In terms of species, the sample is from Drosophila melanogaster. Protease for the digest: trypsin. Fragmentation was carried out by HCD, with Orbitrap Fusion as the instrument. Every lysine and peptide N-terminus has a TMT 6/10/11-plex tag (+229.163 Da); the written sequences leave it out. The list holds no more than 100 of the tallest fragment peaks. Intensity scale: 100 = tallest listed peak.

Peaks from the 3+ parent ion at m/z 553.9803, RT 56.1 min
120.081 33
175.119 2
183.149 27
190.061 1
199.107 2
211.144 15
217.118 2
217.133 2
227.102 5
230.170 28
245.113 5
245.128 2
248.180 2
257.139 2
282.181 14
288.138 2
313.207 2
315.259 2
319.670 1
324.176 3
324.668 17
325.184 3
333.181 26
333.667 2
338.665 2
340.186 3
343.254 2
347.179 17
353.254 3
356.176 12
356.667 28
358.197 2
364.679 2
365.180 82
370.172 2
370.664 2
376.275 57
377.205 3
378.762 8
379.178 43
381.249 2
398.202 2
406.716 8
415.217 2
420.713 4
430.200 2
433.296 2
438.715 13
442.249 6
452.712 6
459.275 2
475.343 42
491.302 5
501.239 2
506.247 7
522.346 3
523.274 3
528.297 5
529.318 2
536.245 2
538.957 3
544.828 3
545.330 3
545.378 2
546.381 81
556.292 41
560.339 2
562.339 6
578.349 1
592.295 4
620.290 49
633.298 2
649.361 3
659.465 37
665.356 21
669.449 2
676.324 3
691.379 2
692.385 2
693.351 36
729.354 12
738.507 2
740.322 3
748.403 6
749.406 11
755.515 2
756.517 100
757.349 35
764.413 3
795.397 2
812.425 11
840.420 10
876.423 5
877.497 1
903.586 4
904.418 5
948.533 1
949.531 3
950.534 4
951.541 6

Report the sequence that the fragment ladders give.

Precursor m/z 553.9803 at 3+ works out to 1658.919 Da neutral mass.

y ions in order from the C-terminus, measured from water plus a proton (19.018):
y1 376.275: +357.257 = K(+229.16)
y2 475.343: +99.068 = V
y3 546.381: +71.038 = A
y4 659.465: +113.084 = L/I
y5 756.517: +97.052 = P
y6 903.586: +147.069 = F
Difference between MH+ and the last y ion: 756.34 = a gap that this step does not resolve

b series read N-terminus first; origin at a proton (1.007):
b1 377.205: +376.198 = M(+15.99) with the terminal +229.16
b2 506.247: +129.042 = E
b3 620.290: +114.043 = N
b4 757.349: +137.059 = H
b5 904.418: +147.069 = F

Match = M[Oxidation]ENHFPLAVK, mass (calc.) = 1658.922 Da. The ladders do not distinguish L from I.

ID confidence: 99%
Peak assignments:
- y1, 376.275
- y2, 475.343
- y3, 546.381
- y4, 659.465
- y5, 756.517
- y5^2+, 378.762
- y6, 903.586
- b1, 377.205
- b2, 506.247
- b3, 620.290
- b4, 757.349
- b4^2+, 379.178
- b5, 904.418
- b5^2+, 452.712
- b6^2+, 501.239
- b2-CH4SO, 442.249
- b3-CH4SO, 556.292
- b4-CH4SO, 693.351
- b4-NH3, 740.322
- b4-H2O^2+, 370.172
- b4-NH3^2+, 370.664
- b5-CH4SO, 840.420
- a3, 592.295
- a4, 729.354
- a5, 876.423
- PL-CO internal, 183.149
- PL internal, 211.144
- FP-CO internal, 217.133
- FP internal, 245.128
- PLA internal, 282.181
- PLAV internal, 381.249
- imm F, 120.081
- tag ion, 230.170